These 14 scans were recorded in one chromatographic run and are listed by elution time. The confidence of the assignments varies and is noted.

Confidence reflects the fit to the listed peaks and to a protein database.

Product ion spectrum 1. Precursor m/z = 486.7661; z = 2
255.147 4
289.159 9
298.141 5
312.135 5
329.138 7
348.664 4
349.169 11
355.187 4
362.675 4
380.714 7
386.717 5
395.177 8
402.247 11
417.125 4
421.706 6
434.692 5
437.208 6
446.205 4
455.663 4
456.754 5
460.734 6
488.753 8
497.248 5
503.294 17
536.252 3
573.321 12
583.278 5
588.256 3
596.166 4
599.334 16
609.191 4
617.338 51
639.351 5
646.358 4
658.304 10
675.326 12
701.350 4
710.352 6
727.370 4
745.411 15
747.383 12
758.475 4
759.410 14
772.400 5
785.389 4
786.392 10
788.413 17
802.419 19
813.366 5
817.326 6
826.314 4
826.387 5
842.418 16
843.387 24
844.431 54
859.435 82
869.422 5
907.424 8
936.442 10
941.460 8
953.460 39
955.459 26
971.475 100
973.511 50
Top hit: LGGQNTLNR - very high
PTMs: none; Monoisotopic mass: 971.5148 Da; Matched intensity: 26%
Fragment ions:
mz,ion
289.159,y2
402.247,y3
421.706,y8-NH3++
503.294,y4
617.338,y5
785.389,y7-NH3
802.419,y7
842.418,y8-NH3
859.435,y8

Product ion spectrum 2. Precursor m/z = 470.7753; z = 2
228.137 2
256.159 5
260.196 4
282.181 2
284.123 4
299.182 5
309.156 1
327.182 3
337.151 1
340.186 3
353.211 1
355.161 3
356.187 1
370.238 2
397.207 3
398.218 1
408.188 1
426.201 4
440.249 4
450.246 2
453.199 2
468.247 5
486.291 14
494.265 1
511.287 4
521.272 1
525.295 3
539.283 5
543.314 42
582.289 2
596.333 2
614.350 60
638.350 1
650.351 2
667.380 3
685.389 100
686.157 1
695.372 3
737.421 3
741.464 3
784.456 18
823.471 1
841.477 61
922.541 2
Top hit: VGVAAGPELK - very high
PTMs: none; Monoisotopic mass: 939.5389 Da; Matched intensity: 81%
Fragment ions:
mz,ion
260.196,y2
284.123,internal GPE
340.186,internal PEL
355.161,internal AGPE
397.207,internal GPEL
486.291,y4
543.314,y5
596.333,y6-H2O
614.350,y6
667.380,y7-H2O
685.389,y7
784.456,y8
823.471,y9-H2O
841.477,y9

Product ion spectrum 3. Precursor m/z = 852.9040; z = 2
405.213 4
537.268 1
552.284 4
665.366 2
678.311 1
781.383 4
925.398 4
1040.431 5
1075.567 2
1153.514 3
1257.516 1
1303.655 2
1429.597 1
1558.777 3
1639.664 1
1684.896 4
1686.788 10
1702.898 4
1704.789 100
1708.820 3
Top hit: FKEFIDSGNDFSGNK - high
PTMs: none; Monoisotopic mass: 1703.7791 Da; Matched intensity: 75%
Fragment ions:
mz,ion
405.213,b3
552.284,b4
665.366,b5
925.398,y9
1040.431,y10
1153.514,b10
1704.789,prec

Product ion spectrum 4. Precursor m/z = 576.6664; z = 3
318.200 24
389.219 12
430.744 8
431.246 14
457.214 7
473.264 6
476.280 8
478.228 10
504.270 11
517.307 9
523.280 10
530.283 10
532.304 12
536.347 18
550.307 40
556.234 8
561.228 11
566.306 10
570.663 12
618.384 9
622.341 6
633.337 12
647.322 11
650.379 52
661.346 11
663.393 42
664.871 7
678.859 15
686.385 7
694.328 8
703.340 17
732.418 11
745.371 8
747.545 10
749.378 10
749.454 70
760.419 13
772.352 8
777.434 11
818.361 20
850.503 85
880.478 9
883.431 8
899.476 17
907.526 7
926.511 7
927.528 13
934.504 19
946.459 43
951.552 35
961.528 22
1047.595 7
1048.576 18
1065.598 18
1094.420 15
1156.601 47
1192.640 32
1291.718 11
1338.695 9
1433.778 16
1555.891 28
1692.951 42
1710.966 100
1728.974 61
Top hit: HKNLGLNTTVNYILK - very high
PTMs: none; Monoisotopic mass: 1726.9730 Da; Matched intensity: 43%
Fragment ions:
mz,ion
389.219,b7++
430.744,b8-H2O++
476.280,y8++
478.228,internal TVNY
532.304,b5-H2O
536.347,y4
550.307,b5
570.663,prec-H2O+++
650.379,y5
663.393,b6
732.418,y6-NH3
749.454,y6
760.419,b7-NH3
777.434,b7
850.503,y7
951.552,y8
961.528,b9-H2O
1047.595,y9-H2O
1048.576,y9-NH3
1065.598,y9
1192.640,b11
1338.695,b12-NH3

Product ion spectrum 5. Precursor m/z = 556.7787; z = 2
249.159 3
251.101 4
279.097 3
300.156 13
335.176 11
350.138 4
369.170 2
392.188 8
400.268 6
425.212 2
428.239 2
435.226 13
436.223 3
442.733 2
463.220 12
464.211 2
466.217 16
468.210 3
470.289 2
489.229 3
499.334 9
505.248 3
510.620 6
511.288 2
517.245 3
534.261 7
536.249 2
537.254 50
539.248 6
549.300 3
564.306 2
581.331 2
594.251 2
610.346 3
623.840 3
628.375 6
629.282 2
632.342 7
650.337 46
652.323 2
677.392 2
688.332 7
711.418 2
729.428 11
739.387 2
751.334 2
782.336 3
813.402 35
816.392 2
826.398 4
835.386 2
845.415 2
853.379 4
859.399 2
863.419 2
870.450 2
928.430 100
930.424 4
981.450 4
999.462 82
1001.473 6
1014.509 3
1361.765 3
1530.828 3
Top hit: LADYIAMGMK - very high
PTMs: none; Monoisotopic mass: 1111.5406 Da; Matched intensity: 69%
Fragment ions:
mz,ion
251.101,internal DY-CO
279.097,internal DY
300.156,b3
335.176,y3
350.138,internal ADY
435.226,a4
463.220,b4
466.217,y4
537.254,y5
650.337,y6
813.402,y7
928.430,y8
981.450,y9-H2O
999.462,y9

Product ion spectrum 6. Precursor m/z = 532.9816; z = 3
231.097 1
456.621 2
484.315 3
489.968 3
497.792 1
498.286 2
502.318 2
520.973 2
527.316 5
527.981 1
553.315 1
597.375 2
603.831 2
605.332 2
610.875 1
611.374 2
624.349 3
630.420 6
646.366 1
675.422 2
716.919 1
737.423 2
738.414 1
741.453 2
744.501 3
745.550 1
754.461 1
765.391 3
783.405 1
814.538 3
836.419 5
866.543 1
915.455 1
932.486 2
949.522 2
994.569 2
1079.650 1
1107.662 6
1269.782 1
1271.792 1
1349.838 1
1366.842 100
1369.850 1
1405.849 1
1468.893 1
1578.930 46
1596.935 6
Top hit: ETPARLDAIKEILK - high
PTMs: none; Monoisotopic mass: 1595.9247 Da; Matched intensity: 62%
Fragment ions:
mz,ion
231.097,b2
484.315,y4-H2O
489.968,y13+++
502.318,y4
527.316,prec-NH3+++
603.831,b11-H2O++
624.349,internal PARLDA
630.420,y5
675.422,y12-NH3++
716.919,b13-H2O++
765.391,b7-H2O
783.405,b7
814.538,y7
836.419,b8-H2O
949.522,b9-H2O
1269.782,y11
1349.838,y12-NH3
1366.842,y12
1596.935,prec

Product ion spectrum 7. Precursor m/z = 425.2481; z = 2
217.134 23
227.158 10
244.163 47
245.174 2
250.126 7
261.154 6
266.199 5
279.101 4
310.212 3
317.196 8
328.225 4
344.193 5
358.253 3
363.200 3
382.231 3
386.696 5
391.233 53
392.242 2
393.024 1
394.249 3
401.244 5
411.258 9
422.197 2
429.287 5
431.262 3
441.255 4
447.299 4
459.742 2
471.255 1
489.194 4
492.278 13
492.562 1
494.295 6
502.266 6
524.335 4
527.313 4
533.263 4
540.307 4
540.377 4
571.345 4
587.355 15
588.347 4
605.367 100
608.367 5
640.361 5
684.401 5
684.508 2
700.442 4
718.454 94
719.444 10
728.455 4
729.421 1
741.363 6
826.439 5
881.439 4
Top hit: MILTFPK - very high
PTMs: none; Monoisotopic mass: 848.4830 Da; Matched intensity: 66%
Fragment ions:
mz,ion
217.134,a2
244.163,y2
310.212,internal ILT-H2O
328.225,internal ILT
391.233,y3
441.255,b4-H2O
492.278,y4
587.355,y5-H2O
588.347,y5-NH3
605.367,y5
700.442,y6-H2O
718.454,y6

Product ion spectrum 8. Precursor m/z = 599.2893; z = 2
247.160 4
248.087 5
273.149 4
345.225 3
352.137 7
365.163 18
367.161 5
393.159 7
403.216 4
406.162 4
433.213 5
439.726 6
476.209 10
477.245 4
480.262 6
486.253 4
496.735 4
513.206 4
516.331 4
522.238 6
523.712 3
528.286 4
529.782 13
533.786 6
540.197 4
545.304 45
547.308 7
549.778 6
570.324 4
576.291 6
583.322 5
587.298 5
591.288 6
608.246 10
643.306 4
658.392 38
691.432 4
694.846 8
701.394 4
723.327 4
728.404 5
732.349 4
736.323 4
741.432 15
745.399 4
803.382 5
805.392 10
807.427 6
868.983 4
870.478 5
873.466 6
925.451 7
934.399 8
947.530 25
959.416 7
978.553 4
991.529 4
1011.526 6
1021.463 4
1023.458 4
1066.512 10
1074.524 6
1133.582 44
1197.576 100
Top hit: MGGFM(ox)IAEVAR - very high
PTMs: oxidation on M5; Monoisotopic mass: 1196.5682 Da; Matched intensity: 37%
Fragment ions:
mz,ion
345.225,y3
365.163,a4
393.159,b4
403.216,y7++
540.197,b5
545.304,y5
658.392,y6
1023.458,b10
1197.576,prec

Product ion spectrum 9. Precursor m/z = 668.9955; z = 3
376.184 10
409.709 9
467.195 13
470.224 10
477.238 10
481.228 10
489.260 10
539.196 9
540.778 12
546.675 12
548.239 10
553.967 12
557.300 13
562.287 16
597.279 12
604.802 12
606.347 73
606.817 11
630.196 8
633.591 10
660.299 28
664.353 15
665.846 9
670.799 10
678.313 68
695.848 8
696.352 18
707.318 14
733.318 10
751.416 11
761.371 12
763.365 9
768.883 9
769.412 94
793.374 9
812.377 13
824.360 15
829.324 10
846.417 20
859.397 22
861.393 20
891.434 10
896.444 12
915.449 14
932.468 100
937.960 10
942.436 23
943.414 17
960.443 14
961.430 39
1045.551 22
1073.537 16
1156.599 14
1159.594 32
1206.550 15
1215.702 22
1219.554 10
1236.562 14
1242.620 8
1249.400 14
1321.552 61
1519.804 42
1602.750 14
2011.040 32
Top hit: ITDFSNPANIYYVTTASK - high
PTMs: none; Monoisotopic mass: 2003.9840 Da; Matched intensity: 45%
Fragment ions:
mz,ion
477.238,b4
489.260,y5-H2O
606.347,y6
606.817,y11-H2O++
660.299,b6-H2O
664.353,y12++
678.313,b6
769.412,y7
915.449,y8-NH3
932.468,y8
937.960,y17-NH3++
942.436,b9-H2O
943.414,b9-NH3
960.443,b9
1045.551,y9
1073.537,b10
1159.594,y10
1219.554,b11-NH3

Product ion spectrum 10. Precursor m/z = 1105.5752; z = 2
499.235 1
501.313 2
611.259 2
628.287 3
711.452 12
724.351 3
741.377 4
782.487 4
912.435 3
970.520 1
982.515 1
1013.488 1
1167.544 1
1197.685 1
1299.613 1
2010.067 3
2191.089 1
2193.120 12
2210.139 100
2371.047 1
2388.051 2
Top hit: AEALNELGNTSQAEAPLNLVR - high
PTMs: none; Monoisotopic mass: 2209.1339 Da; Matched intensity: 86%
Fragment ions:
mz,ion
501.313,y4
611.259,b6-NH3
628.287,b6
711.452,y6
724.351,b7-NH3
741.377,b7
782.487,y7
912.435,b9
1013.488,b10
1299.613,b13
2010.067,y19
2210.139,prec

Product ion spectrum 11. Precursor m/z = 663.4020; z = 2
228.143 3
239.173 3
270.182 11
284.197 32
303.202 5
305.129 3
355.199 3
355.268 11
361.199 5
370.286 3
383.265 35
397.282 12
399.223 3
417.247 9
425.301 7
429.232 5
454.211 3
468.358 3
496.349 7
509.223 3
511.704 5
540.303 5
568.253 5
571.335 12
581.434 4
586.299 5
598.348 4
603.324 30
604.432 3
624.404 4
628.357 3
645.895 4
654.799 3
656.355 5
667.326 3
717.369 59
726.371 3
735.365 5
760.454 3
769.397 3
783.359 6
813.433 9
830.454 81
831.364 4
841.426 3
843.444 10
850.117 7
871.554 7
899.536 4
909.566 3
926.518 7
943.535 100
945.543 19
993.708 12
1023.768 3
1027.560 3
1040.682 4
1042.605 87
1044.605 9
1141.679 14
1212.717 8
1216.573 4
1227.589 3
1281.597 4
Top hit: IAVVILNWNGVK - very high
PTMs: none; Monoisotopic mass: 1324.7867 Da; Matched intensity: 71%
Fragment ions:
mz,ion
270.182,internal AVV
284.197,b3
303.202,y3
355.268,a4
383.265,b4
417.247,y4
468.358,a5
496.349,b5
571.335,y10++
586.299,y5-NH3
598.348,y11-NH3++
603.324,y5
717.369,y6
813.433,y7-NH3
830.454,y7
909.566,b8
926.518,y8-NH3
943.535,y8
1042.605,y9
1141.679,y10
1212.717,y11

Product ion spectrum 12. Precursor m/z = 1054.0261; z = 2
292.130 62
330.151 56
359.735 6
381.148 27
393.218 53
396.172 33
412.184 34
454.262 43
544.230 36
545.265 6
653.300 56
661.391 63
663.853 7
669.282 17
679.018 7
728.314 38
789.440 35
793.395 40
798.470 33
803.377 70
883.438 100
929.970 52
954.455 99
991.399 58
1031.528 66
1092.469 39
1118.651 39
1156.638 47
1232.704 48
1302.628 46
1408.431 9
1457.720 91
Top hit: ASIC(cam)ISEDDTLIESLEIAK - low
Fragment ions:
mz,ion
545.265,b5
789.440,y7
991.399,b9
1092.469,b10
1457.720,y13-H2O

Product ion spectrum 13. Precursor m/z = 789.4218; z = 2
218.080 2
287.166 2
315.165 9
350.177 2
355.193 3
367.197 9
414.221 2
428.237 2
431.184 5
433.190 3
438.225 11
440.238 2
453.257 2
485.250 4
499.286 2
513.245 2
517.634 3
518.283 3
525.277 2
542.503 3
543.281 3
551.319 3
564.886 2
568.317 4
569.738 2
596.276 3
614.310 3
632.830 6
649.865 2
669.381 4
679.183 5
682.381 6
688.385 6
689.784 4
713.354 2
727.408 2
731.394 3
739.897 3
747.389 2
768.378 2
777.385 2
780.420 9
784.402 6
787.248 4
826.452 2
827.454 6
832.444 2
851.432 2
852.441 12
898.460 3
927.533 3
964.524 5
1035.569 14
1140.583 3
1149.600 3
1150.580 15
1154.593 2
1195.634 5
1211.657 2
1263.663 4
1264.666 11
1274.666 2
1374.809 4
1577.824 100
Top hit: TNVLDAIYHLAYGK - very high
PTMs: none; Monoisotopic mass: 1576.8249 Da; Matched intensity: 56%
Fragment ions:
mz,ion
287.166,a3
315.165,b3
350.177,y3-NH3
367.197,y3
485.250,internal AIYH
518.283,y9++
525.277,b5-H2O
543.281,b5
551.319,y5
614.310,b6
688.385,y6
727.408,b7
780.420,prec-H2O++
851.432,y7
964.524,y8
1035.569,y9
1140.583,b10
1150.580,y10
1211.657,b11
1263.663,y11
1577.824,prec

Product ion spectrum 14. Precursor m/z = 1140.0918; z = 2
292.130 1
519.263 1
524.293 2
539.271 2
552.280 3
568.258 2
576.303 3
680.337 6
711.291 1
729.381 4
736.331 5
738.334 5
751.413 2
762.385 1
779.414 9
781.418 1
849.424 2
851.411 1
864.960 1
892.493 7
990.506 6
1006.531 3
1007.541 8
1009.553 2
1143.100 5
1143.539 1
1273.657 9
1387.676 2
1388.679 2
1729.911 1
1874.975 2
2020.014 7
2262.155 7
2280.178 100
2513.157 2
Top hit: FISGFQVLNPDLVIC(cam)NLDSK - high
PTMs: carbamidomethylation on C15; Monoisotopic mass: 2278.1668 Da; Matched intensity: 26%
Fragment ions:
mz,ion
292.130,internal SGF
552.280,b5
576.303,y5
680.337,b6
736.331,y6
751.413,a7
762.385,b7-NH3
779.414,b7
849.424,y7
892.493,b8
1006.531,b9
1273.657,y11
1387.676,y12
1388.679,y12 M+1
1874.975,y16

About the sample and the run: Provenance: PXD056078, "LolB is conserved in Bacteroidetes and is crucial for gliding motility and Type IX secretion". The sample under study is from Flavobacterium johnsoniae. Proteins were subjected to digestion with trypsin. Note that the instrument was timsTOF Pro.